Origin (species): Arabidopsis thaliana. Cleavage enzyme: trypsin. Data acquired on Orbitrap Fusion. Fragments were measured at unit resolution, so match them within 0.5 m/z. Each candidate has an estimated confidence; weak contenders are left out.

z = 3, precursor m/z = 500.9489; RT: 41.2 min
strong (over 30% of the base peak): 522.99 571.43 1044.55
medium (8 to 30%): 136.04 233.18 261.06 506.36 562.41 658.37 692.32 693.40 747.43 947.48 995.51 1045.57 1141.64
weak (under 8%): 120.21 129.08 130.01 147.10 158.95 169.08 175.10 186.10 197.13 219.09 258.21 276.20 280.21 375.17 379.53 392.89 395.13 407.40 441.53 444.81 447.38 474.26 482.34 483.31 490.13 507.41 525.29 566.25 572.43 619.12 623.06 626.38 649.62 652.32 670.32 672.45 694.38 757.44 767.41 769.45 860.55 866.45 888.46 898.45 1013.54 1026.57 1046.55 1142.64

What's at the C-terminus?
That is lysine (K).

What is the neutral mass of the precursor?
In daltons, 1499.825, from (m/z − 1.00728) × 3.

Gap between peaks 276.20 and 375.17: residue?
The gap is 98.97, which matches valine (V), residue mass 99.07.

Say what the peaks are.
147.10 (y1), 276.20 (y2), 375.17 (y3), 747.43 (y6), 860.55 (y7), 947.48 (y8), 474.26 (y8++), 1044.55 (y9), 522.99 (y9++), 1141.64 (y10), 571.43 (y10++), 261.06 (b2), 506.36 (b9++), 129.08 (y1-H2O), 258.21 (y2-H2O), 1026.57 (y9-H2O), 562.41 (y10-H2O++), 233.18 (a2), 120.21 (imm. F), 1045.57 (y9 13C), 1142.64 (y10 13C)

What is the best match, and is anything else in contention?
{"IFVPPSIKEDVEK": "very strong, 99%"}

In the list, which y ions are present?
y1, y2, y3, y6, y7, y8, y9 and y10.

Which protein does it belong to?
tRNase Z TRZ2, chloroplastic (TRZ2, Q8L633), residues 149 to 161; the same sequence is also encoded elsewhere (other genes: 2).